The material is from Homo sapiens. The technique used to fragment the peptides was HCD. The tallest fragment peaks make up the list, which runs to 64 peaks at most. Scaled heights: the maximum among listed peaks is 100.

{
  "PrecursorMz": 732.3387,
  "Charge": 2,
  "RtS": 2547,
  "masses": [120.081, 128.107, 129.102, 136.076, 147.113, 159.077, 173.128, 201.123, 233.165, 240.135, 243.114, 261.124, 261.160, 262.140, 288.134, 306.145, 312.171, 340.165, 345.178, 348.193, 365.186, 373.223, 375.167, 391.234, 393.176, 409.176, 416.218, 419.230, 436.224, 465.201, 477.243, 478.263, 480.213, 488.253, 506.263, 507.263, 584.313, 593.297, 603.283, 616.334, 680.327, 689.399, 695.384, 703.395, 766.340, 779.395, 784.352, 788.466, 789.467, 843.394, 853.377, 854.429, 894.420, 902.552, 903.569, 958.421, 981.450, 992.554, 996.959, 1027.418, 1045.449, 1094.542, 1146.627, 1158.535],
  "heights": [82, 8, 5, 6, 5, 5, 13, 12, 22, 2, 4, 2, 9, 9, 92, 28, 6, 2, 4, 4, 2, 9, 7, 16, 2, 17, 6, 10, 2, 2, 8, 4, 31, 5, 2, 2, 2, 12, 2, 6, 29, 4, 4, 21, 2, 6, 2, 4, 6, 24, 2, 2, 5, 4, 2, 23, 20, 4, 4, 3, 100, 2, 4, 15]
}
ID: GTFISDYSIAM[+15.9949]DK
Probability correct: 99%
Mods: oxidation on M11 | Molecular formula: C64H98N14O23S | Matched intensity: 84% | Bonds covered: 11 of 12 | Organism: Homo sapiens | Neutral mass: 1462.663 Da | Order not shown by the fragments: G1-T2
Fragment ions:
147.113  y1
262.140  y2
409.176  y3
480.213  y4
593.297  y5
680.327  y6
843.394  y7
958.421  y8
1045.449  y9
1158.535  y10
159.077  b2
306.145  b3
419.230  b4
506.263  b5
784.352  b7
129.102  y1-H2O
345.178  y3-CH4SO
416.218  y4-CH4SO
616.334  y6-CH4SO
779.395  y7-CH4SO
894.420  y8-CH4SO
981.450  y9-CH4SO
1094.542  y10-CH4SO
288.134  b3-H2O
488.253  b5-H2O
603.283  b6-H2O
766.340  b7-H2O
853.377  b8-H2O
391.234  a4
478.263  a5
173.128  internal-IS-CO
201.123  internal-IS
233.165  internal-FI-CO
261.160  internal-FI
348.193  internal-FIS
120.081  imm F
136.076  imm Y